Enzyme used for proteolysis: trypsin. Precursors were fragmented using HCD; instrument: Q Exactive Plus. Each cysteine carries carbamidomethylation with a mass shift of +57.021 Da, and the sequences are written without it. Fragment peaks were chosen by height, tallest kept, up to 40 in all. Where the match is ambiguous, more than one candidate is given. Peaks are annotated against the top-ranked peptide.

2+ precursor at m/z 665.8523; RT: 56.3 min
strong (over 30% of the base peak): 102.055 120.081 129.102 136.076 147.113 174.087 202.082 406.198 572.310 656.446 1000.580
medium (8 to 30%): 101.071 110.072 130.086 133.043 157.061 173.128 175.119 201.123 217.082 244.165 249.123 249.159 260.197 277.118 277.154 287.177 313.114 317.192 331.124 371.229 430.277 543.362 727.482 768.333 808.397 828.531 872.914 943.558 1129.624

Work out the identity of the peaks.
175.119,y1
317.192,y3
430.277,y4
543.362,y5
656.446,y6
727.482,y7
828.531,y8
943.558,y9
1000.580,y10
1129.624,y11
202.082,b2
331.124,b3
313.114,b3-H2O
174.087,a2
102.055,immonium E

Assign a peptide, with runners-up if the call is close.
NSEGDTALIIAAR
Conf.: 99%

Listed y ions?
y1, y3, y4, y5, y6, y7, y8, y9, y10 and y11.

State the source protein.
Ankyrin repeat protein 1 (GL50803_00102813, A8BAG8, Giardia intestinalis), residues 57 to 69.

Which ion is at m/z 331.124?
m/z 331.124 is b3: the first 3 residues (NSE), charge 1+.